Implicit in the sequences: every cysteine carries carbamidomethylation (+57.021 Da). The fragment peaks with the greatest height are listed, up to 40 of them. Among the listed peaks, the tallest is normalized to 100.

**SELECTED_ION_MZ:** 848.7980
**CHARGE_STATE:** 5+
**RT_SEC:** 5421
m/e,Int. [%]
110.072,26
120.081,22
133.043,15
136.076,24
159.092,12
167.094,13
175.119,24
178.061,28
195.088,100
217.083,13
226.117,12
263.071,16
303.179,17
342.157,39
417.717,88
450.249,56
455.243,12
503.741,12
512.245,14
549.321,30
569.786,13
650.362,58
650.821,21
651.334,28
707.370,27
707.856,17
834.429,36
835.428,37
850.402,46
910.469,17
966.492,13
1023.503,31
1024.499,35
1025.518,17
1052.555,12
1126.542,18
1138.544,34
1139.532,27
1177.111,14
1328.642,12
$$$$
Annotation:
* 175.119 = y1
* 303.179 = y2
* 450.249 = y3
* 549.321 = y4
* 650.362 = y5
* 966.492 = y8
* 1023.503 = y9
* 1138.544 = y10
* 195.088 = b2
* 342.157 = b3
* 455.243 = b4
* 512.245 = b9(2+)
* 1126.542 = b19(2+)
* 834.429 = y6-H2O
* 417.717 = y6-H2O(2+)
* 503.741 = y9-NH3(2+)
* 167.094 = a2
* 217.083 = internal DT
* 263.071 = internal DM(ox)
* 110.072 = Imm-H
* 120.081 = Imm-F
* 133.043 = Imm-C(cam)
* 136.076 = Imm-Y
* 159.092 = Imm-W
* 835.428 = y6-H2O iso1
* 1024.499 = y9 iso1
Proposed peptide: GHFLSGWHTIYLPDCRPLTVLCDM(ox)DTDGGGW(ox)TVFQR, 35%; anything else, 65%
Neutral mass: 4238.954 Da

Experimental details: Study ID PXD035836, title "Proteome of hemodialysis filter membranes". Organism of origin: Homo sapiens. Recorded for this sample: material: hemodialysis membrane eluate; clinical group: end stage renal disease; treatment: hemodialysis; extract: chaotropic buffer elution; time: day 5; method: Orbitrap Exploris 480 with FAIMS. The enzyme used for digestion was trypsin. Fragment ions were generated by HCD.